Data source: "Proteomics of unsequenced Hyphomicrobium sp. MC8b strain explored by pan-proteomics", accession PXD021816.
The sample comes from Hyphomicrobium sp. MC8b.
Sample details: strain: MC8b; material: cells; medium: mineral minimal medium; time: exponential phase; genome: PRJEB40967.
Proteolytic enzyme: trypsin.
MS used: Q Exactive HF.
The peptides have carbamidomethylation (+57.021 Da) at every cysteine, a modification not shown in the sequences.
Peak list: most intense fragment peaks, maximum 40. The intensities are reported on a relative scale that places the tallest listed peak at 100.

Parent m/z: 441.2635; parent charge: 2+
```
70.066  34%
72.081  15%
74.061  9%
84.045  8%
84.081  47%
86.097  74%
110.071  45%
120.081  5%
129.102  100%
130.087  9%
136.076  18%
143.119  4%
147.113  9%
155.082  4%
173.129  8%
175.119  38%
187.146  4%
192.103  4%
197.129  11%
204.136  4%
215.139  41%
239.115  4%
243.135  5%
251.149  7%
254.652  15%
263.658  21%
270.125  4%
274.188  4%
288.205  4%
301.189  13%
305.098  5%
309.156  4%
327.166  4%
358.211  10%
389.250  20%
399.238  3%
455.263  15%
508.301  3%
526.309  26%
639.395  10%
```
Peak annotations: y(1) 175.119, y(2) 288.205, y(3) 389.250, y(4) 526.309, y(4)(2+) 263.658, y(5) 639.395, b(2) 243.135, y(4)-18 508.301, y(4)-18(2+) 254.652, a(2) 215.139, internal HT 239.115, internal IH 251.149, immonium T 74.061, immonium E-18 84.045, immonium L/I 86.097, immonium H 110.071
Interpretation: ELIHTIR
Assignment confidence: 98%
Calculated monoisotopic mass: 880.5131 Da; Share of listed intensity explained: 49%; Cleavages seen: 5 of 6; Neutral mass: 880.512 Da